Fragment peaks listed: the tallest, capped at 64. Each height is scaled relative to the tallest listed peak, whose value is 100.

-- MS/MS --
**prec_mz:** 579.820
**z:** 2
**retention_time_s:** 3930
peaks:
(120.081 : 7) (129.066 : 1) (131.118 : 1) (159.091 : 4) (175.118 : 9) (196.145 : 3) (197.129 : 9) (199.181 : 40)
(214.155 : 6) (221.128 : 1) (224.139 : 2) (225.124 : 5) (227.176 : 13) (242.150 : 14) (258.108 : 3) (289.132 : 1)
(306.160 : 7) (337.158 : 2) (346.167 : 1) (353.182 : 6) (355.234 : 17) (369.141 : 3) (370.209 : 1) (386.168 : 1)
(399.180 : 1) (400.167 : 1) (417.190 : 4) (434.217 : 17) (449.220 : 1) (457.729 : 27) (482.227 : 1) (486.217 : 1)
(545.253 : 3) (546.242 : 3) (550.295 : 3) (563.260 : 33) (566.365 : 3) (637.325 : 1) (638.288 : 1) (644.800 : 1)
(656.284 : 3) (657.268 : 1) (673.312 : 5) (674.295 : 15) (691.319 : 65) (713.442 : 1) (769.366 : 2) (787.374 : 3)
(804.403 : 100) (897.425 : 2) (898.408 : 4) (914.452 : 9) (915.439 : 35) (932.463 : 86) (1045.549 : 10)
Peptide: LLQLQEQMR
Probability: 0.99
Elemental formula: C49H87N15O15S; Explained intensity: 88%; Bonds covered: 8 of 8; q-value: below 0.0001; Source protein: Desmoplakin (DSP, P15924); Location: 142-150; Organism: Homo sapiens; Precursor neutral mass: 1157.625 Da
What each peak is: 175.118 -> y1, 306.160 -> y2, 434.217 -> y3, 563.260 -> y4, 691.319 -> y5, 346.167 -> y5 2+, 804.403 -> y6, 932.463 -> y7, 1045.549 -> y8, 227.176 -> b2, 355.234 -> b3, 289.132 -> y2-NH3, 417.190 -> y3-NH3, 545.253 -> y4-H2O, 673.312 -> y5-H2O, 674.295 -> y5-NH3, 337.158 -> y5-H2O 2+, 787.374 -> y6-NH3, 914.452 -> y7-H2O, 915.439 -> y7-NH3, 457.729 -> y7-H2O 2+, 199.181 -> a2, 214.155 -> int LQ-CO, 242.150 -> int LQ, 258.108 -> int QE, 370.209 -> int QLQ, 386.168 -> int QEQ

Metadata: The sample is from Homo sapiens. Protease for the digest: trypsin. Fragmentation was carried out by HCD, with Orbitrap Fusion as the instrument.